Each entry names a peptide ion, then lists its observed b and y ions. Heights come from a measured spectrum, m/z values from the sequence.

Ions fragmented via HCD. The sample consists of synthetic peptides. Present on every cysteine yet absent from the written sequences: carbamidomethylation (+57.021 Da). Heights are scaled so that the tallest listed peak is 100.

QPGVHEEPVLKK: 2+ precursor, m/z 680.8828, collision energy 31
275.208 (100) y2;
147.113 (67) y1;
490.282 (61) y8(2+);
979.557 (58) y8;
584.413 (52) y5;
388.292 (43) y3;
568.327 (37) y10(2+);
842.498 (34) y7;
1135.647 (32) y10;
648.310 (32) b6;
607.830 (28) b11(2+);
616.854 (25) y11(2+);
713.456 (18) y6;
1086.558 (15) b10;
539.816 (5) y9(2+);
777.353 (5) b7;
487.360 (5) y4;
519.267 (4) b5;
1078.625 (4) y9;
226.119 (4) b2;
487.241 (3) b9(2+)

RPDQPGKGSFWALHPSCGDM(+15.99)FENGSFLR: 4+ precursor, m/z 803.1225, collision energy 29
693.368 (100) y6;
789.402 (78) b14(2+);
822.410 (59) y7;
698.659 (58) b19(3+);
497.247 (52) b4;
579.325 (52) y5;
369.188 (51) b3;
969.479 (40) y8;
816.843 (38) y14(2+);
747.670 (36) b20(3+);
651.321 (34) b6;
1047.484 (26) b19(2+);
175.119 (24) y1;
779.416 (16) b7;
522.303 (16) y4;
664.331 (14) b12(2+);
1121.002 (13) b20(2+);
720.873 (13) b13(2+);
435.271 (12) y3;
254.161 (11) b2;
881.445 (11) b16(2+);
535.773 (10) b10(2+);
526.604 (9) b14(3+);
418.722 (9) b8(2+);
1116.514 (9) y9;
462.238 (9) b9(2+);
288.203 (9) y2;
836.437 (8) b8;
660.316 (6) b18(3+);
587.966 (6) b16(3+)

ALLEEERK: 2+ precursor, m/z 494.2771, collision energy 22
402.217 (100) y6(2+);
803.426 (73) y6;
690.342 (58) y5;
185.128 (35) b2;
561.299 (26) y4;
458.759 (18) y7(2+);
303.214 (17) y2;
298.213 (16) b3;
685.340 (8) b6;
841.441 (8) b7;
432.257 (8) y3;
147.113 (7) y1;
427.255 (7) b4;
556.298 (2) b5

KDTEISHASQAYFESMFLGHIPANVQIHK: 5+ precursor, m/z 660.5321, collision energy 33
584.783 (100) b11(2+);
906.516 (71) y8;
666.315 (51) b12(2+);
549.265 (35) b10(2+);
737.420 (22) y13(2+);
284.172 (21) y2;
846.456 (19) y15(2+);
739.849 (16) b13(2+);
738.426 (13) y6;
147.113 (13) y1;
525.314 (11) y4;
804.370 (11) b14(2+);
397.256 (11) y3;
453.761 (10) y8(2+);
485.235 (10) b9(2+);
910.977 (10) y16(2+);
406.201 (9) b7(2+);
847.886 (9) b15(2+);
1019.600 (8) y9;
663.886 (8) y12(2+);
802.940 (8) y14(2+);
607.344 (7) y11(2+);
624.383 (6) y5;
587.304 (6) b5;
984.512 (6) y17(2+);
441.719 (6) b8(2+);
674.336 (5) b6;
244.129 (5) b2;
1168.559 (5) b11;
882.432 (5) b8;
811.394 (4) b7;
809.463 (4) y7;
1213.680 (4) y11;
578.833 (3) y10(2+);
1331.623 (3) b12;
969.464 (3) b9;
405.232 (3) y11(3+);
405.235 (3) y7(2+);
491.949 (3) y13(3+);
173.092 (2) b3(2+);
312.695 (2) y5(2+);
369.716 (2) y6(2+);
442.926 (2) y12(3+);
474.219 (2) b4;
565.593 (2) b15(3+);
386.224 (1) y10(3+)

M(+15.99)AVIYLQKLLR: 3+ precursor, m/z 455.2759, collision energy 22
573.374 (100) y9(2+);
523.840 (94) y8(2+);
467.298 (44) y7(2+);
608.892 (42) y10(2+);
219.080 (23) b2;
318.148 (18) b3;
529.382 (10) y4;
385.766 (9) y6(2+);
401.287 (9) y3;
657.441 (7) y5;
265.195 (4) y4(2+);
288.203 (4) y2;
594.296 (3) b5;
933.588 (3) y7;
770.525 (3) y6;
431.232 (3) b4;
175.119 (2) y1;
329.224 (2) y5(2+);
707.380 (2) b6;
835.438 (1) b7;
538.812 (1) b9(2+);
201.147 (1) y3(2+)

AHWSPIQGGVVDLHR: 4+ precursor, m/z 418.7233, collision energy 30
540.289 (100) y4;
639.352 (82) y12(2+);
639.357 (82) y5;
425.262 (57) y3;
579.267 (37) b5;
209.103 (34) b2;
175.119 (31) y1;
320.182 (29) y5(2+);
312.178 (27) y2;
395.183 (25) b3;
426.738 (18) y8(2+);
692.352 (17) b6;
852.469 (12) y8;
795.447 (12) y7;
290.137 (11) b5(2+);
213.135 (7) y3(2+);
270.648 (7) y4(2+);
398.227 (6) y7(2+);
738.426 (6) y6;
369.716 (5) y6(2+);
490.767 (1) y9(2+);
346.679 (1) b6(2+);
241.611 (1) b4(2+);
156.593 (1) y2(2+);
246.813 (1) y6(3+)